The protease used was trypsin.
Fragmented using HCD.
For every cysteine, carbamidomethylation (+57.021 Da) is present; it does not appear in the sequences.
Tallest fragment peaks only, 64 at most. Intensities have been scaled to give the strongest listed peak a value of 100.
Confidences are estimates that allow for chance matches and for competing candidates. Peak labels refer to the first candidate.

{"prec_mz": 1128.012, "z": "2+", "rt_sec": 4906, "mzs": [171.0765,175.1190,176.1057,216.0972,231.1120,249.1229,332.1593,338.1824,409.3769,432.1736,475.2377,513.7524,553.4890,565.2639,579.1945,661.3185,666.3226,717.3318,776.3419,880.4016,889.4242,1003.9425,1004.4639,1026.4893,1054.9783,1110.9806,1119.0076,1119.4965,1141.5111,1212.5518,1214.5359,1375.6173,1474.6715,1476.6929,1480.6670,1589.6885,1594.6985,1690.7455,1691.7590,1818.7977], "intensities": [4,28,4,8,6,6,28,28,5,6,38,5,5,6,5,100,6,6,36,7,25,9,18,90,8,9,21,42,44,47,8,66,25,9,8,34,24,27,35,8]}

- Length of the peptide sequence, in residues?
  A total of 18 residues.

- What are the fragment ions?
  175.1190 (y1), 338.1824 (y2), 475.2377 (y3), 661.3185 (y4), 776.3419 (y5), 889.4242 (y6), 1026.4893 (y7), 1141.5111 (y8), 1212.5518 (y9), 1375.6173 (y10), 1474.6715 (y11), 1589.6885 (y12), 1690.7455 (y13), 1818.7977 (y14), 1003.9425 (y16++), 249.1229 (b2), 565.2639 (b5), 666.3226 (b6), 880.4016 (b8), 1594.6985 (b14), 231.1120 (b2-H2O), 332.1593 (b3-H2O), 1119.0076 (p-H2O++), 1119.4965 (p-NH3++), 216.0972 (int. SQ), 432.1736 (int. SQTD), 1691.7590 (y13 M+1)

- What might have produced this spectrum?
  FTTSQTDVYADHLDWHYR (confidence 99%)

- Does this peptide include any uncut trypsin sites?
  No site was missed.